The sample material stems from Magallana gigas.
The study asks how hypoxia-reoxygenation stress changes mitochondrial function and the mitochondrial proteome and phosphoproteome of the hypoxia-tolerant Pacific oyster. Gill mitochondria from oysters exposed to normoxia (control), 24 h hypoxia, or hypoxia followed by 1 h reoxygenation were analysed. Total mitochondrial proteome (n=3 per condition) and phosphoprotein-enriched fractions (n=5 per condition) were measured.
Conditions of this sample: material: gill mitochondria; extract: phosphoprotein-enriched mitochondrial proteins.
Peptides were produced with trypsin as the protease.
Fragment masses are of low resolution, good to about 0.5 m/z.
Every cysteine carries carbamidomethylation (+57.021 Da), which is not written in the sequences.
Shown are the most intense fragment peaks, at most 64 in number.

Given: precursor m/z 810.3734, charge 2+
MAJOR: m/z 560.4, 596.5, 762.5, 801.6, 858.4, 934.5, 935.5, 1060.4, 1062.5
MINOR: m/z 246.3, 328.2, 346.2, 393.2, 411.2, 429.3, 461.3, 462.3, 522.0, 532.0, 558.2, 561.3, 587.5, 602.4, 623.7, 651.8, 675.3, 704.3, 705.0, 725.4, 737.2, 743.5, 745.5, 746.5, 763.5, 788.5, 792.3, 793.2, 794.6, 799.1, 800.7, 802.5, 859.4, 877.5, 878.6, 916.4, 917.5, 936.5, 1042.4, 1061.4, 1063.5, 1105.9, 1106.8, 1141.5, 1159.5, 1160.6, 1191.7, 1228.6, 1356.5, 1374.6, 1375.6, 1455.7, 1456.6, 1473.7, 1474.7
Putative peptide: (-17.03)-QTSEEKGDSDVSQVK
Posterior probability: 0.99
Mods: cyclisation to pyroglutamate on the N-terminus
Theoretical neutral mass: 1618.7322 Da
Mass error: +0.0 ppm
Backbone bonds with an ion: 11 of 14
Observed mass: 1618.732 Da
Order taken from the database: Q1-T2, S3-E4, S12-Q13
Labelled peaks:
246.3	y2
411.2	b4-18
429.3	b4
461.3	y4
462.3	y4 isotope
532.0	y10^2+
558.2	b5
560.4	y5
561.3	y5 isotope
587.5	y11-18^2+
596.5	y11^2+
675.3	y6
704.3	y13^2+
725.4	b7-18
762.5	y7
763.5	y7 isotope
801.6	precursor-18^2+
858.4	b8
859.4	b8 isotope
877.5	y8
878.6	y8 isotope
916.4	y9-18
934.5	y9
935.5	y9 isotope
1042.4	b10-18
1060.4	b10
1061.4	b10 isotope
1062.5	y10
1063.5	y10 isotope
1141.5	b11-18
1159.5	b11
1160.6	b11 isotope
1191.7	y11
1228.6	b12-18
1356.5	b13-18
1374.6	b13
1375.6	b13 isotope
1455.7	b14-18
1456.6	b14-17
1473.7	b14
1474.7	b14 isotope